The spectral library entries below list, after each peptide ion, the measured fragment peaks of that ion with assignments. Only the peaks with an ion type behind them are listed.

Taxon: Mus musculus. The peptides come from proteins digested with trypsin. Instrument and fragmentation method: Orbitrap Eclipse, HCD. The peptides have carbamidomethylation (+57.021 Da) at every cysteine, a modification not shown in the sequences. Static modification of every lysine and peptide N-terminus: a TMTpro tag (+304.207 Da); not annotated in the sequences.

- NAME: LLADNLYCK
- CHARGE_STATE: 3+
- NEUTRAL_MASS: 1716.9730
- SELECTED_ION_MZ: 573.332
| Mass | Abund | Annotation |
| :--- | :--- | :--- |
| 136.076 | 34 | Imm-Y |
| 187.071 | 3 | AD internal |
| 230.077 | 6 | DN internal |
| 297.666 | 2 | y2-NH3²⁺ |
| 301.114 | 3 | ADN internal |
| 305.214 | 9 | cleaved tag |
| 306.179 | 7 | y2²⁺ |
| 390.304 | 5 | a1 |
| 418.299 | 31 | b1 |
| 451.320 | 43 | y1 |
| 503.388 | 2 | a2 |
| 531.383 | 41 | b2 |
| 594.324 | 2 | y2-NH3 |
| 602.420 | 25 | b3 |
| 611.351 | 79 | y2 |
| 717.447 | 54 | b4 |
| 774.414 | 33 | y3 |
| 803.495 | 11 | a5 |
| 813.479 | 3 | b5-H2O |
| 814.463 | 2 | b5-NH3 |
| 831.490 | 100 | b5 |
| 916.578 | 7 | a6 |
| 944.573 | 19 | b6 |
$$$$
Conf.: 99%

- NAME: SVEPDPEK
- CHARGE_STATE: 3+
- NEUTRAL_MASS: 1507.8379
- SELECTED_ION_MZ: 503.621
| Mass | Abund | Annotation |
| :--- | :--- | :--- |
| 185.092 | 14 | PD-CO internal |
| 199.108 | 18 | EP-CO internal |
| 209.092 | 4 | EP-H2O internal |
| 213.087 | 35 | PD internal |
| 227.103 | 8 | EP internal |
| 305.215 | 13 | cleaved tag |
| 330.206 | 7 | y3-H2O²⁺ |
| 339.211 | 54 | y3²⁺ |
| 364.252 | 4 | a1 |
| 392.247 | 39 | b1 |
| 451.320 | 70 | y1 |
| 463.320 | 14 | a2 |
| 473.304 | 9 | b2-H2O |
| 491.315 | 48 | b2 |
| 562.353 | 11 | y2-H2O |
| 580.362 | 72 | y2 |
| 592.363 | 17 | a3 |
| 602.347 | 3 | b3-H2O |
| 620.358 | 100 | b3 |
| 677.415 | 66 | y3 |
| 792.443 | 7 | y4 |
| 814.426 | 8 | b5-H2O |
| 832.437 | 31 | b5 |
$$$$
Conf.: 99%

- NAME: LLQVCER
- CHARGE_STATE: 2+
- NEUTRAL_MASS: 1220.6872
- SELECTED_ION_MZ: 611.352
| Mass | Abund | Annotation |
| :--- | :--- | :--- |
| 158.092 | 13 | y1-NH3 |
| 175.119 | 91 | y1 |
| 287.136 | 14 | y2-NH3 |
| 304.162 | 16 | y2 |
| 305.215 | 19 | cleaved tag |
| 390.304 | 23 | a1 |
| 418.299 | 77 | b1 |
| 447.166 | 47 | y3-NH3 |
| 464.192 | 18 | y3 |
| 531.383 | 57 | b2 |
| 563.261 | 17 | y4 |
| 659.442 | 100 | b3 |
| 674.293 | 12 | y5-NH3 |
| 691.319 | 20 | y5 |
| 758.510 | 50 | b4 |
| 804.404 | 64 | y6 |
| 918.540 | 17 | b5 |
$$$$
Conf.: 99%